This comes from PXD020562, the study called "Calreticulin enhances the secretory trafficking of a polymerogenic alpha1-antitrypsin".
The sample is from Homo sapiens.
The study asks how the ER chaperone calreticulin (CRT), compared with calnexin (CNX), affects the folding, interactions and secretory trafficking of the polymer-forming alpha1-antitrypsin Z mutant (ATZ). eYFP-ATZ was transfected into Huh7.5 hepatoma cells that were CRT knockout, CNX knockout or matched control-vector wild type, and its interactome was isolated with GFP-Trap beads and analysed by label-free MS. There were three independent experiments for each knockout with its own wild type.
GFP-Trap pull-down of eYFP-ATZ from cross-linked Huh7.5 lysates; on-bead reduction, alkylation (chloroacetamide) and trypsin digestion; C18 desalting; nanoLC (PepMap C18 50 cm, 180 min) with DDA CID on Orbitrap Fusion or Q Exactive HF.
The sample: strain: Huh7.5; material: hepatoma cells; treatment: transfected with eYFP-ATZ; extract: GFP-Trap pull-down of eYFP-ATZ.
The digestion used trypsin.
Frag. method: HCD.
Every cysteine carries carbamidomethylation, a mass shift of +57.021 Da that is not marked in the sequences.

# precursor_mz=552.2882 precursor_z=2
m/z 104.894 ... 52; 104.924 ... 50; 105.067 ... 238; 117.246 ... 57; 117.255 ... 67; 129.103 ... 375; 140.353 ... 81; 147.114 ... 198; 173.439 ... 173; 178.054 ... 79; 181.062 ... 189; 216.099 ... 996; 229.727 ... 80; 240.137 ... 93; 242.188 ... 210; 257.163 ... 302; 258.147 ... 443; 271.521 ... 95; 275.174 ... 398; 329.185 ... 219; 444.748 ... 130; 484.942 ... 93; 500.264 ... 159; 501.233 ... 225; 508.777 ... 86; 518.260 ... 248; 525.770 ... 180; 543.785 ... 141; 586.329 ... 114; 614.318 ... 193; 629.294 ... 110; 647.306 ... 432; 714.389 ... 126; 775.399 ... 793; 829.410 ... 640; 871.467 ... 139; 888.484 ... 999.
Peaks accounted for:
y7: 888.48
b2: 216.10
y6: 775.40
b7: 829.41
y2-NH3: 258.15
y5: 647.31
y2: 275.17
y1-H2O: 129.10
y2-H2O: 257.16
y4: 518.26
y4-NH3: 501.23
b3: 329.19
int. LK: 242.19
y1: 147.11
y8-NH3++: 500.26
p-NH3++: 543.79
y7-NH3: 871.47
y7++: 444.75
b6: 714.39
b5: 586.33
y5-H2O: 629.29
y8++: 508.78
Potential peptides:
  SQLKEQDQK, confident, 99%
Modifications: none; Formula: C45H78N14O18; Cleavages seen: 8 of 8; Precursor neutral mass: 1102.562 Da; Stretches of unproven order: none